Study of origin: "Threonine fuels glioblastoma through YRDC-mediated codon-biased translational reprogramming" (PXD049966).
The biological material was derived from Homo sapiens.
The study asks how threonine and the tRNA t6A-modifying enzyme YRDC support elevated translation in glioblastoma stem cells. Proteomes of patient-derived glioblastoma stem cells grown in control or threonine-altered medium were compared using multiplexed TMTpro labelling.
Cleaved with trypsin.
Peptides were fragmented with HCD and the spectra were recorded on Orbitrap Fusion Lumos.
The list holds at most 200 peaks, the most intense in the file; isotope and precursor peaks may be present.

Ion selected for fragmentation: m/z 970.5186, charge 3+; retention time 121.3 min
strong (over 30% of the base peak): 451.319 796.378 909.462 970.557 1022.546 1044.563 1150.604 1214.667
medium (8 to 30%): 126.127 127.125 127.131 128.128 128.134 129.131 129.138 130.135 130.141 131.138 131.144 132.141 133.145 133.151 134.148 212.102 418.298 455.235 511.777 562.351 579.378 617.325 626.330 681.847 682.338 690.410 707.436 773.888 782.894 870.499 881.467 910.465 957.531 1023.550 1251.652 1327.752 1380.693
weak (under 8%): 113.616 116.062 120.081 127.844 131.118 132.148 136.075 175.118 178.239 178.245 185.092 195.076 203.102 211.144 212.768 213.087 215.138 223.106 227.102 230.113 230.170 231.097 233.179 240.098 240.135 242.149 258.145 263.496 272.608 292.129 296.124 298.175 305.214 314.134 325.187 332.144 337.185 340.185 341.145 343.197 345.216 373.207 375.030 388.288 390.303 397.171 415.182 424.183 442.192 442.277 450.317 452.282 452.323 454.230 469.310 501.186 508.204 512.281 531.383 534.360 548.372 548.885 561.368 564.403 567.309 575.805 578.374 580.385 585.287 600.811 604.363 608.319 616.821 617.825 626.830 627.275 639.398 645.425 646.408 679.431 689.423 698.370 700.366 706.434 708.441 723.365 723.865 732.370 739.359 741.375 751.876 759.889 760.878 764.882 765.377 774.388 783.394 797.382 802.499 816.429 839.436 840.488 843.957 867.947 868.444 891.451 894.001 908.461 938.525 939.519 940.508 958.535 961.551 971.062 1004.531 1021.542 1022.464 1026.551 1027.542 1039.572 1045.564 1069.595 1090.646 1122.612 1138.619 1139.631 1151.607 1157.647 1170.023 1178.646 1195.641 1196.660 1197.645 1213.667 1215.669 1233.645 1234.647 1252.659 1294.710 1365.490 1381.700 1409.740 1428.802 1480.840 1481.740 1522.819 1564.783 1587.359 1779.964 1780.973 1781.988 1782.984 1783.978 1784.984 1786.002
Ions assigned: 451.319 -> y1 +K(+304.21) | 579.378 -> y2 +Q | 707.436 -> y3 +Q | 870.499 -> y4 +Y | 957.531 -> y5 +S | 1044.563 -> y6 +S | 1157.647 -> y7 +L | 1214.667 -> y8 +G | 1327.752 -> y9 +L | 1428.802 -> y10 +T | 452.282 -> b1 +(+304.21)-F | 567.309 -> b2 +D | 682.338 -> b3 +D | 739.359 -> b4 +G | 796.378 -> b5 +G | 909.462 -> b6 +L | 1022.546 -> b7 +L | 1150.604 -> b8 +Q | 1251.652 -> b9 +T | 1380.693 -> b10 +E | 1481.740 -> b11 +T | 561.368 -> y2-H2O | 562.351 -> y2-NH3 | 689.423 -> y3-H2O | 690.410 -> y3-NH3 | 940.508 -> y5-NH3 | 1026.551 -> y6-H2O | 1027.542 -> y6-NH3 | 1196.660 -> y8-H2O | 1197.645 -> y8-NH3 | 891.451 -> b6-H2O | 1004.531 -> b7-H2O | 1233.645 -> b9-H2O | 1564.783 -> b12-H2O | 881.467 -> a6 | 1122.612 -> a8 | 185.092 -> int TT-H2O | 203.102 -> int TT | 212.102 -> int QT-H2O | 213.087 -> int TE-H2O | 215.138 -> int TL | 230.113 -> int QT | 231.097 -> int TE | 240.135 -> int GLS-H2O | 242.149 -> int LQ | 258.145 -> int GLS | 292.129 -> int YQ | 314.134 -> int TET-H2O | 325.187 -> int LQT-H2O | 332.144 -> int TET | 343.197 -> int LQT | 373.207 -> int TTLG | 120.081 -> imm F | 136.075 -> imm Y | 305.214 -> tag ion | 126.127 -> reporter | 127.125 -> reporter | 127.131 -> reporter | 128.128 -> reporter | 128.134 -> reporter | 129.131 -> reporter | 129.138 -> reporter | 130.135 -> reporter | 130.141 -> reporter | 131.138 -> reporter | 131.144 -> reporter | 132.141 -> reporter | 132.148 -> reporter | 133.145 -> reporter | 133.151 -> reporter | 134.148 -> reporter | 452.323 -> y1 isotope | 580.385 -> y2 isotope | 708.441 -> y3 isotope | 797.382 -> b5 isotope | 910.465 -> b6 isotope | 958.535 -> y5 isotope | 1023.550 -> b7 isotope | 1045.564 -> y6 isotope | 1151.607 -> b8 isotope | 1215.669 -> y8 isotope | 1234.647 -> b9-H2O isotope | 1252.659 -> b9 isotope | 1381.700 -> b10 isotope
Proposed peptide: (+304.21)-FDDGGLLQTETTLGLSSYQQK(+304.21) (almost certain, 99%)
Modified residues: a TMTpro tag on the N-terminus and a TMTpro tag on K21
Molecular formula: C116[13C]14H207N27[15N]4O43
Calculated monoisotopic mass: 2908.5315 Da
Precursor error: +0.8 ppm
Intensity explained: 63%
From protein: Transmembrane protein 131 (TMEM131, Q92545)
Organism: Homo sapiens